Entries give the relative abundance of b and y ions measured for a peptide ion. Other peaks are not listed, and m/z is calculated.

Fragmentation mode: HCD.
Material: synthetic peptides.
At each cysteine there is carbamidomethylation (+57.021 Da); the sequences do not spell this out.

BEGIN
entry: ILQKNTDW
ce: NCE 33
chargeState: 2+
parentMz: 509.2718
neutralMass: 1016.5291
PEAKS
205.097 : 68 = y_1
227.175 : 66 = b_2
320.124 : 29 = y_2
355.234 : 18 = b_3
452.730 : 14 = y_7 2+
597.372 : 14 = b_5
663.310 : 77 = y_5
791.368 : 100 = y_6
813.446 : 38 = b_7
904.452 : 81 = y_7
END

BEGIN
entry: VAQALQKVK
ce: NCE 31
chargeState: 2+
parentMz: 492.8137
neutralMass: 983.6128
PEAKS
147.113 : 62 = y_1
171.113 : 40 = b_2
246.181 : 15 = y_2
299.171 : 26 = b_3
370.208 : 15 = b_4
374.276 : 9 = y_3
407.761 : 51 = y_7 2+
443.279 : 100 = y_8 2+
502.335 : 21 = y_4
615.419 : 38 = y_5
686.456 : 89 = y_6
739.446 : 11 = b_7
814.515 : 56 = y_7
838.515 : 13 = b_8
885.552 : 27 = y_8
END

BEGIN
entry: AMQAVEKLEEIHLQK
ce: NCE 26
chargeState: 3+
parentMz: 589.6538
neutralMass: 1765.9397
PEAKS
147.113 : 6 = y_1
203.085 : 31 = b_2
263.161 : 2 = y_4 2+
275.171 : 5 = y_2
319.703 : 4 = y_5 2+
331.143 : 20 = b_3
384.224 : 2 = y_6 2+
388.255 : 6 = y_3
402.181 : 9 = b_4
448.745 : 2 = y_7 2+
500.760 : 2 = b_9 2+
501.249 : 3 = b_5
505.287 : 2 = y_8 2+
525.314 : 10 = y_4
565.282 : 2 = b_10 2+
569.335 : 7 = y_9 2+
630.292 : 2 = b_6
633.856 : 19 = y_10 2+
638.398 : 5 = y_5
683.390 : 35 = y_11 2+
690.353 : 4 = b_12 2+
718.909 : 92 = y_12 2+
746.895 : 3 = b_13 2+
767.441 : 7 = y_6
782.938 : 100 = y_13 2+
810.924 : 5 = b_14 2+
848.459 : 5 = y_14 2+
871.471 : 1 = b_8
896.484 : 6 = y_7
1000.513 : 1 = b_9
1009.568 : 4 = y_8
1129.556 : 2 = b_10
1137.663 : 1 = y_9
END

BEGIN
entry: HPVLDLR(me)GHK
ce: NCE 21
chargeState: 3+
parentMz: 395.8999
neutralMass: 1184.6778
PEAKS
147.113 : 6 = y_1
235.119 : 9 = b_2
312.701 : 100 = y_5 2+
426.756 : 2 = y_7 2+
451.764 : 5 = b_8 2+
476.290 : 5 = y_8 2+
520.293 : 19 = b_9 2+
524.817 : 72 = y_9 2+
562.298 : 41 = b_5
624.394 : 2 = y_5
739.421 : 1 = y_6
852.505 : 4 = y_7
902.521 : 3 = b_8
END

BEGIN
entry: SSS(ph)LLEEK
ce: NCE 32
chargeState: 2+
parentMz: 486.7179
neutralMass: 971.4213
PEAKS
147.113 : 64 = y_1
175.071 : 31 = b_2
276.155 : 61 = y_2
316.187 : 6 = y_5 2+
342.070 : 6 = b_3
405.198 : 37 = y_3
518.282 : 100 = y_4
631.366 : 38 = y_5
798.365 : 16 = y_6
END

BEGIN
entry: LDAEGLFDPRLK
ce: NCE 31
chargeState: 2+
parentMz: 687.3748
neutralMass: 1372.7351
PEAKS
147.113 : 5 = y_1
229.118 : 21 = b_2
260.197 : 2 = y_2
300.155 : 15 = b_3
429.198 : 5 = b_4
473.279 : 4 = y_8 2+
486.219 : 8 = b_5
513.351 : 100 = y_4
537.801 : 4 = y_9 2+
573.319 : 15 = y_10 2+
599.304 : 4 = b_6
628.378 : 5 = y_5
630.833 : 6 = y_11 2+
746.372 : 1 = b_7
775.446 : 16 = y_6
861.399 : 4 = b_8
888.530 : 5 = y_7
945.552 : 23 = y_8
1074.594 : 7 = y_9
1114.553 : 2 = b_10
1145.631 : 5 = y_10
1260.658 : 2 = y_11
END

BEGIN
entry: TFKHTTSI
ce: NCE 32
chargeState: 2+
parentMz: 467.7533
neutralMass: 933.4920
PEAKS
110.071 : 22 = imm(H)
132.102 : 57 = y_1
219.134 : 100 = y_2
249.123 : 31 = b_2
358.690 : 18 = b_6 2+
402.206 : 12 = b_7 2+
417.229 : 31 = y_7 2+
514.277 : 17 = b_4
558.288 : 39 = y_5
615.325 : 36 = b_5
686.383 : 90 = y_6
716.373 : 23 = b_6
803.405 : 22 = b_7
833.452 : 15 = y_7
END

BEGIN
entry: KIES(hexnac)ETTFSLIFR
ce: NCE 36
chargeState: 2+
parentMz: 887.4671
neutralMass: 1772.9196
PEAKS
175.119 : 35 = y_1
242.186 : 31 = b_2
371.229 : 14 = b_3
635.388 : 16 = y_5
782.456 : 43 = y_6
883.504 : 37 = y_7
984.551 : 100 = y_8
1113.594 : 39 = y_9
1403.705 : 12 = y_10
1532.748 : 12 = y_11
END

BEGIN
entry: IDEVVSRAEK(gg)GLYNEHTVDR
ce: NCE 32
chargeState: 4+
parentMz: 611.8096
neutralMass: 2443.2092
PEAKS
175.119 : 30 = y_1
229.118 : 63 = b_2
290.146 : 5 = y_2
314.164 : 12 = y_5 2+
358.161 : 32 = b_3
389.214 : 7 = y_3
435.707 : 10 = y_7 2+
457.229 : 7 = b_4
490.262 : 25 = y_4
517.239 : 13 = y_8 2+
573.781 : 6 = y_9 2+
601.303 : 5 = y_14 3+
602.291 : 20 = y_10 2+
627.321 : 30 = y_5
630.314 : 44 = y_15 3+
663.336 : 89 = y_16 3+
696.359 : 49 = y_17 3+
723.360 : 9 = y_11 2+
739.373 : 74 = y_18 3+
756.363 : 19 = y_6
757.373 : 12 = b_19 3+
777.716 : 100 = y_19 3+
870.406 : 28 = y_7
944.967 : 17 = y_15 2+
994.501 : 24 = y_16 2+
1033.470 : 29 = y_8
1044.035 : 6 = y_17 2+
1203.575 : 7 = y_10
END

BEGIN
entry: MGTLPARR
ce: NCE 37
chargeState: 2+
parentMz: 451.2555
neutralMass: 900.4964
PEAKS
175.119 : 100 = y_1
189.069 : 49 = b_2
250.159 : 49 = y_4 2+
290.117 : 70 = b_3
306.701 : 17 = y_5 2+
385.735 : 21 = y_7 2+
402.257 : 6 = y_3
499.310 : 68 = y_4
612.394 : 7 = y_5
727.392 : 7 = b_7
770.463 : 14 = y_7
END

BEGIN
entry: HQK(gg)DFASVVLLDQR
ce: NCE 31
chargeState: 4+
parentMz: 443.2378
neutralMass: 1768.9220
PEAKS
175.119 : 9 = y_1
266.125 : 3 = b_2
266.148 : 5 = y_4 2+
303.178 : 100 = y_2
310.147 : 1 = b_7 3+
312.148 : 2 = b_4 2+
322.690 : 2 = y_5 2+
376.193 : 1 = b_9 3+
385.683 : 1 = b_5 2+
418.204 : 62 = y_3
421.201 : 5 = b_6 2+
464.717 : 11 = b_7 2+
514.251 : 17 = b_8 2+
531.289 : 72 = y_4
563.786 : 3 = b_9 2+
620.328 : 1 = b_10 2+
623.290 : 3 = b_4
644.373 : 46 = y_5
743.441 : 8 = y_6
770.358 : 4 = b_5
841.395 : 8 = b_6
928.427 : 11 = b_7
1027.496 : 13 = b_8
1126.564 : 4 = b_9
END

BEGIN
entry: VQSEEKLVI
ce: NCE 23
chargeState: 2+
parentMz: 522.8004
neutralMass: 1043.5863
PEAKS
132.102 : 29 = y_1
228.134 : 65 = b_2
231.170 : 13 = y_2
315.166 : 4 = b_3
407.719 : 15 = b_7 2+
444.209 : 2 = b_4
457.253 : 28 = b_8 2+
472.349 : 2 = y_4
473.266 : 14 = y_8 2+
573.251 : 2 = b_5
601.392 : 5 = y_5
701.346 : 7 = b_6
730.435 : 6 = y_6
814.430 : 39 = b_7
817.467 : 100 = y_7
913.499 : 41 = b_8
945.525 : 3 = y_8
END

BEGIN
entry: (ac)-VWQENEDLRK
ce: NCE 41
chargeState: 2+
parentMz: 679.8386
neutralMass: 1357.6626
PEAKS
147.113 : 6 = y_1
303.214 : 13 = y_2
328.166 : 11 = b_2
387.709 : 1 = y_6 2+
416.298 : 100 = y_3
531.325 : 15 = y_4
660.367 : 8 = y_5
774.410 : 25 = y_6
903.453 : 42 = y_7
1031.512 : 20 = y_8
1217.591 : 6 = y_9
END